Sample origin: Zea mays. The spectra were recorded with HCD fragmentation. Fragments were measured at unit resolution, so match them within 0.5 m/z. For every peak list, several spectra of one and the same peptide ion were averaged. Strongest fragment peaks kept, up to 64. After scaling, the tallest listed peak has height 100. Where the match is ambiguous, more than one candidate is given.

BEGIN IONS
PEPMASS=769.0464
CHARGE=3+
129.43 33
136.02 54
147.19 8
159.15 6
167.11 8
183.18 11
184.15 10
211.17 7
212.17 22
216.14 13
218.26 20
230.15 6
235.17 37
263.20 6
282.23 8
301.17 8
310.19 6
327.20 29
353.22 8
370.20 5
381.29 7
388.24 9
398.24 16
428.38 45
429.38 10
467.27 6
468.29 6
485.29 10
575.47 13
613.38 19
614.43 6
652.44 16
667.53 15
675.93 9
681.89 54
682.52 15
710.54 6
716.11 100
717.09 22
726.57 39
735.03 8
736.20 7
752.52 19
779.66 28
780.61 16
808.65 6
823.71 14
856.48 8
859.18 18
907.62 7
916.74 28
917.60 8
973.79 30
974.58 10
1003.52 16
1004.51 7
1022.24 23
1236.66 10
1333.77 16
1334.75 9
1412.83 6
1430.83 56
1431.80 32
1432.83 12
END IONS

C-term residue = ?
That is lysine (K).

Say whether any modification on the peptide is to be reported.
Nope.

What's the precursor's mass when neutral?
M = (m/z − 1.00728) × 3 = 2304.117 Da.

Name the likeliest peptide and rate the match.
VYPNDASKPPGGGGGGDGFFPIAK
Conf.: 99%

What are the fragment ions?
147.19: y1; 218.26: y2; 428.38: y4; 575.47: y5; 779.66: y7; 1236.66: y14; 1333.77: y15; 667.53: y15++; 1430.83: y16; 716.11: y16++; 823.71: y18++; 859.18: y19++; 916.74: y20++; 973.79: y21++; 1022.24: y22++; 681.89: y22+++; 263.20: b2; 1412.83: y16-H2O; 907.62: y20-H2O++; 235.17: a2; 136.02: Imm-Y; 429.38: y4 13C; 780.61: y7 13C; 1334.75: y15 13C; 1431.80: y16 13C

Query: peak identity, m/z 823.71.
The peak at m/z 823.71 belongs to y18++, i.e. the last 18 residues (SKPPGGGGGGDGFFPIAK), charge 2+.

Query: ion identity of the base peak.
At m/z 716.11: y16++, corresponding to the last 16 residues (PPGGGGGGDGFFPIAK), charge 2+.

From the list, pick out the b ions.
b2.

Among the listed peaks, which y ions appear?
y1, y2, y4, y5, y7, y14, y15, y16, y18, y19, y20, y21 and y22.